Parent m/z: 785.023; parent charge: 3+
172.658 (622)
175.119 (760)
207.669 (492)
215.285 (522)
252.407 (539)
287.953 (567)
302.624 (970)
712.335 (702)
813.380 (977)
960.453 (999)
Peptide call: SGFDGPWDFSPTVFTNEFFR (0.60)
Precursor neutral mass: 2352.047 Da
Fragment matches: y1 = 175.119, y5 = 712.335, y6 = 813.380, y7 = 960.453

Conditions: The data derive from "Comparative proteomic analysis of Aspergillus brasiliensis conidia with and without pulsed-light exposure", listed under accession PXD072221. This one is from Aspergillus brasiliensis CBS 101740. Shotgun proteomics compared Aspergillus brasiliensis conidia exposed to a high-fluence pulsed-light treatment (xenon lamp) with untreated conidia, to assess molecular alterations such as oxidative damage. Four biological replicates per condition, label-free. Sample details: strain: CBS 101740; material: conidia; treatment: untreated control; dose: 0 J/cm2. The peptides result from digestion with trypsin. Source instrument: Q Exactive HF.